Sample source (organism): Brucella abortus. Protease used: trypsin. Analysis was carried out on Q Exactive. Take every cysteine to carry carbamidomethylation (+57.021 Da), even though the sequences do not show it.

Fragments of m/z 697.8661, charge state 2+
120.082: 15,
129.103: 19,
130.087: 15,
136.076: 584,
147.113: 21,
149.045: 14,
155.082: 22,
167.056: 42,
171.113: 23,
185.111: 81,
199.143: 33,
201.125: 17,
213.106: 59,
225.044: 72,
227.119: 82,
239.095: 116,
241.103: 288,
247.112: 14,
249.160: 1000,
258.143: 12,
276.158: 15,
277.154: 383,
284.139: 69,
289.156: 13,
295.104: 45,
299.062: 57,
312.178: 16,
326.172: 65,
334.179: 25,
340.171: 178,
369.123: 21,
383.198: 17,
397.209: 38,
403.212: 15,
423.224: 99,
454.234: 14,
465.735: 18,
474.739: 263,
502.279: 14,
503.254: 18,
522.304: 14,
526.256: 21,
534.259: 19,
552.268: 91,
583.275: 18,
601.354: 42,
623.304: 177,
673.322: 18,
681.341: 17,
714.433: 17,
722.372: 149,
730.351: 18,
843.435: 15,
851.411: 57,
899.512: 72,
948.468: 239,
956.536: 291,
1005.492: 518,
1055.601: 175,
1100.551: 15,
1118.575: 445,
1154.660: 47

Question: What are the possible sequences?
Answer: YILGPEVAEFEK - near certain

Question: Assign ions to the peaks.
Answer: 147.113 -> y1, 276.158 -> y2, 423.224 -> y3, 552.268 -> y4, 623.304 -> y5, 722.372 -> y6, 851.411 -> y7, 948.468 -> y8, 474.739 -> y8++, 1005.492 -> y9, 503.254 -> y9++, 1118.575 -> y10, 277.154 -> b2, 129.103 -> y1-H2O, 130.087 -> y1-NH3, 258.143 -> y2-H2O, 534.259 -> y4-H2O, 465.735 -> y8-H2O++, 249.160 -> a2, 155.082 -> int. GP, 171.113 -> int. LG, 326.172 -> int. PEV, 397.209 -> int. LGPE, 526.256 -> int. PEVAE, 673.322 -> int. PEVAEF, 120.082 -> imm(F), 136.076 -> imm(Y)

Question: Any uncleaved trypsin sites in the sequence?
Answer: None present.

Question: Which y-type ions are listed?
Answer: y1, y2, y3, y4, y5, y6, y7, y8, y9 and y10.

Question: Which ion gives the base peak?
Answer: The peak at m/z 249.160 is a2: the first 2 residues (YI), charge 1+, minus CO.